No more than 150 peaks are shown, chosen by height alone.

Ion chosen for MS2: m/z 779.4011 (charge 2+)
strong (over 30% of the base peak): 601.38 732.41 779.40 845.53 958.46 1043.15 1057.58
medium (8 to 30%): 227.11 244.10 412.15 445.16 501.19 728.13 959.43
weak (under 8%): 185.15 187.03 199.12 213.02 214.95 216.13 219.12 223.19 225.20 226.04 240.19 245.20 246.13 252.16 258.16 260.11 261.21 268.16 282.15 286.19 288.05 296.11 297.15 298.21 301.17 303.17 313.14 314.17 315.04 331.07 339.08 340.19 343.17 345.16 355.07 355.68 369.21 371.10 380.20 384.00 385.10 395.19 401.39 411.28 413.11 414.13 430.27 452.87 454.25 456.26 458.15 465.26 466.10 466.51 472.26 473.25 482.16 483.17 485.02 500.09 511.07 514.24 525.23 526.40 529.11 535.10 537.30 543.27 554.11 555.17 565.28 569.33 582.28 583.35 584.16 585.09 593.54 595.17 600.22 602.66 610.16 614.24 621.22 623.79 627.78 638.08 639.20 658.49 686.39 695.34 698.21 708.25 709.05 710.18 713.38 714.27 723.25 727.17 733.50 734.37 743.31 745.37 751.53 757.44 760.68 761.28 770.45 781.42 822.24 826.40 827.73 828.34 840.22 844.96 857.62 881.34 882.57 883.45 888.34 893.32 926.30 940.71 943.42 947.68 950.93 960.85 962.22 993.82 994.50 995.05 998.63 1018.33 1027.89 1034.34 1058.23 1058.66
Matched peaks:
- 219.12: y2
- 258.16: a3
- 286.19: b3
- 445.16: y4
- 501.19: b5
- 582.28: b6-H2O
- 600.22: b6
- 601.38: y5
- 695.34: b7-H2O
- 713.38: b7
- 732.41: y6
- 733.50: y6 M+1
- 826.40: b8
- 845.53: y7
- 958.46: y8
- 959.43: y8 M+1
- 1057.58: y9
Top candidate: AVDQSVLLMRPEAE (prob. 0.99)
Matched intensity: 40%; Protein match: Alpha-2-macroglobulin (A2M, Q7SIH1); Order not shown by the fragments: A1-D3, Q4-S5, P11-E12, A13-E14

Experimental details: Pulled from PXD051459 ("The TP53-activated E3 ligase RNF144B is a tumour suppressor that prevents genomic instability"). The sample was sourced from Mus musculus. The study asks which proteins the TP53 target E3 ubiquitin ligase RNF144B controls during suppression of transformation. Oncogene-expressing (E1A and HRas G12V) mouse embryonic fibroblasts carrying a control shRNA against Renilla luciferase or an shRNA against Rnf144b were compared by label-free steady-state proteomics in three biological replicates each. Conditions of this sample: material: oncogene-expressing (E1A, HRas G12V) mouse embryonic fibroblasts; genotype: Rnf144b knockdown (shRNA); medium: DMEM with 10% FBS. Proteolysis was carried out with trypsin. Measured on Orbitrap Eclipse (HCD). The fragment scans are low resolution (about ±0.5 m/z).